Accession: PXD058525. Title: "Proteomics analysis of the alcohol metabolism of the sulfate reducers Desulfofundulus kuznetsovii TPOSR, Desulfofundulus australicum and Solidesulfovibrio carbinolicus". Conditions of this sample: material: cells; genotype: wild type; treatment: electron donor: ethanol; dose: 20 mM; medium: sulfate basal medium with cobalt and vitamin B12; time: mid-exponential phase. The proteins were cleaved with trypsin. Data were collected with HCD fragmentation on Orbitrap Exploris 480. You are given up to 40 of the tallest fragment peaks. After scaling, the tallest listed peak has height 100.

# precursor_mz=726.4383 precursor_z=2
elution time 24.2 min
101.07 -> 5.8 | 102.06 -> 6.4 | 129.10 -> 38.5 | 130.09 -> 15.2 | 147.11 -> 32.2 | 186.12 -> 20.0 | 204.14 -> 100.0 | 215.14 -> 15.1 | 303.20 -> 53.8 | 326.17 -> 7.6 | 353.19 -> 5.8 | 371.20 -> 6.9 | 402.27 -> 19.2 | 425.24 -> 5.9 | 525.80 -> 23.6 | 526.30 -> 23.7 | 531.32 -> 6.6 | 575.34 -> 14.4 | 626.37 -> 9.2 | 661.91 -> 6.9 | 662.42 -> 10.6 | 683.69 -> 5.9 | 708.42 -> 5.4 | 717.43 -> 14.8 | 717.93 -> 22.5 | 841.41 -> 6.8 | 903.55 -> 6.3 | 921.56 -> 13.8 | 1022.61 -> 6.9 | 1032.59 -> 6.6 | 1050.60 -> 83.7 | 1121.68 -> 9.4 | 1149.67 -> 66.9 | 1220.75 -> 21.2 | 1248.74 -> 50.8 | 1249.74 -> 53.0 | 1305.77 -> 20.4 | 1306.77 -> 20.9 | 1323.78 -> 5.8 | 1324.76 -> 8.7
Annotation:
y1 147.11
y2 204.14
y3 303.20
y4 402.27
y5 531.32
y12(2+) 661.91
b3 371.20
b5 626.37
b8 921.56
b9 1050.60
b9(2+) 525.80
b10 1149.67
b10(2+) 575.34
b11 1248.74
b12 1305.77
y1-18 129.10
y1-17 130.09
y2-18 186.12
b3-18 353.19
b8-18 903.55
b9-18 1032.59
a1 102.06
a2 215.14
a10 1121.68
a11 1220.75
precursor-18(2+) 717.43
internal PVE 326.17
internal VPVE 425.24
Q immonium 101.07
b9(2+) isotope 526.30
y12(2+) isotope 662.42
precursor-18(2+) isotope 717.93
b11 isotope 1249.74
b12 isotope 1306.77
Interpretation: EIQVRVPVEVVGK
Match probability: 0.99
Precursor error: +7.8 ppm
Intensity explained: 95%
Cleavages seen: 8 of 12
Stretches of unproven order: I2-Q3, V4-R5, V6-V8